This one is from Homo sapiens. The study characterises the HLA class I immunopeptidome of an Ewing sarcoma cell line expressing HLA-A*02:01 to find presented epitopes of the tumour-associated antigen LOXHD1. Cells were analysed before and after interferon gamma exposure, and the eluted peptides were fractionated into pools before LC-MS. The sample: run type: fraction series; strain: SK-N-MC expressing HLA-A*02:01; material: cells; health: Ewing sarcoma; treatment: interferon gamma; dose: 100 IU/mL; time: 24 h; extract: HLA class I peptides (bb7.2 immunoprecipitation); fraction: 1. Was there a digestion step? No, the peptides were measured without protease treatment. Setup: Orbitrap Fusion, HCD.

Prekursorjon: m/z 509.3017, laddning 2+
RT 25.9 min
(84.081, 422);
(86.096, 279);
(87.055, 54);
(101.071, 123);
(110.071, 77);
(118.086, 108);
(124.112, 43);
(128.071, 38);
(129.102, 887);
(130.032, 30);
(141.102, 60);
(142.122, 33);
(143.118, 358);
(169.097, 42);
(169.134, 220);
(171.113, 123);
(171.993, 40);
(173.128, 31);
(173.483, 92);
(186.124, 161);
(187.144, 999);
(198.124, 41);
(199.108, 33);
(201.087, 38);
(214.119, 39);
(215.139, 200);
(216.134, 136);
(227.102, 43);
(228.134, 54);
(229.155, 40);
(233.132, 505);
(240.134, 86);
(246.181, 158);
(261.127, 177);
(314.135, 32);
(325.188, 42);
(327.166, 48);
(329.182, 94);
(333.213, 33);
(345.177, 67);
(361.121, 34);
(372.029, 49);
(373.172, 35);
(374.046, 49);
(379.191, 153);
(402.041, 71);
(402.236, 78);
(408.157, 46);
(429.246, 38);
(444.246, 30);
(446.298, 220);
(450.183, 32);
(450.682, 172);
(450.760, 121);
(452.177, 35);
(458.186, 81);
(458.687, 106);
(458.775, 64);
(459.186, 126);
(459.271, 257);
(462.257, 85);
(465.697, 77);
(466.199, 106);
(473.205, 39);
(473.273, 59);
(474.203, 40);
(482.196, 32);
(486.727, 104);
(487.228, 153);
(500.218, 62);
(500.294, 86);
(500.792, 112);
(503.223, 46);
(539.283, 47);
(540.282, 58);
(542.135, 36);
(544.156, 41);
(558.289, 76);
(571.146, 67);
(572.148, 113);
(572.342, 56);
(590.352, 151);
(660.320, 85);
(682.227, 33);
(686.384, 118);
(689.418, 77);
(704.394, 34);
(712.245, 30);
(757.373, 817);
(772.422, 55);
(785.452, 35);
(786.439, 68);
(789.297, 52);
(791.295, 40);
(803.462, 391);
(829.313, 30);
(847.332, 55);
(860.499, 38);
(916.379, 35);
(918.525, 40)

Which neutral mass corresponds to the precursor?
The m/z less the proton mass (1.00728), all multiplied by 2, is 1016.589 Da.

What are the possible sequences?
TLNVKSEKV
Est. probability: 0.99

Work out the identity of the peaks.
ion	m/z
imm(K-NH3)	84.081
imm(L/I)	86.096
imm(N)	87.055
y1	118.086
a2	187.144
b2	215.139
y2-NH3	229.155
y2	246.181
int KSE-H2O	327.166
b3	329.182
int KSE	345.177
y7 2+	402.236
int NVKS	429.246
y4-H2O	444.246
b8 2+	450.760
y8 2+	458.775
y4	462.257
int KSEK	473.273
p-H2O 2+	500.294
p-NH3 2+	500.792
y5-H2O	572.342
y5	590.352
y6	689.418
b7	772.422
y7-H2O	785.452
y7-NH3	786.439
y7	803.462

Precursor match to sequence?
Theory gives m/z 509.3006; the error is then +2.2 ppm.